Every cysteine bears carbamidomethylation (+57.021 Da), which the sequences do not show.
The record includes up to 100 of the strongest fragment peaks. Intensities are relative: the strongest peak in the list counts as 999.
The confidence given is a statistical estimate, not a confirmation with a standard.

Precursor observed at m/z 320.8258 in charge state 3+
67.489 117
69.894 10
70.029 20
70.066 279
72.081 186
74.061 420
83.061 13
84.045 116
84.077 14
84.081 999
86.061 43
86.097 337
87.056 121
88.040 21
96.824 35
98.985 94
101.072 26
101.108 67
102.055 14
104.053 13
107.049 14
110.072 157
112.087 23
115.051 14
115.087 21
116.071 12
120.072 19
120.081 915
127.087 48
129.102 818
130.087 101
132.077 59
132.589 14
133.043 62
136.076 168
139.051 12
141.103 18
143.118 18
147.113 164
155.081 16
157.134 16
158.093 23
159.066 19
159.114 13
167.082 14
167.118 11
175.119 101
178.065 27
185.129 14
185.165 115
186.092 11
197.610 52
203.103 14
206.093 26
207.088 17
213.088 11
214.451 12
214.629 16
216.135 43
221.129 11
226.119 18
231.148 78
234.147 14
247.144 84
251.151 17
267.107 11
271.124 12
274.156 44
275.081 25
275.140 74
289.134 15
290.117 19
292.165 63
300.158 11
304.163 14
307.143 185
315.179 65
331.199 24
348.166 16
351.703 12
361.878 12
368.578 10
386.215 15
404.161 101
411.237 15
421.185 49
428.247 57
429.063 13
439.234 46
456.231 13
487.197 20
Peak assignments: 147.11 (y1 +K); 74.06 (y1^2); 307.14 (y2 +C); 421.19 (y3 +N); 292.17 (b2 +KY); 439.23 (b3 +F); 129.10 (y1-H2O); 130.09 (y1-NH3); 289.13 (y2-H2O); 290.12 (y2-NH3); 404.16 (y3-NH3); 274.16 (b2-H2O); 275.14 (b2-NH3); 101.11 (a1); 411.24 (a3); 84.08 (Imm-K-NH3); 87.06 (Imm-N); 120.08 (Imm-F); 133.04 (Imm-C(cam)); 136.08 (Imm-Y)
Possible peptides:
#1 KYFTNCK [0.90]
Formula: C43H65N11O12S
Calculated monoisotopic mass: 959.4535 Da
Precursor error: +2.2 ppm
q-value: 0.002
Species: Homo sapiens
Neutral mass: 959.456 Da
Stretches of unproven order: K1-Y2

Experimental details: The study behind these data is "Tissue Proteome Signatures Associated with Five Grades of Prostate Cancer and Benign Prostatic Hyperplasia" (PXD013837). The sample was prepared from Homo sapiens. The proteins underwent trypsin digestion. MS/MS on Q Exactive, fragmentation by HCD.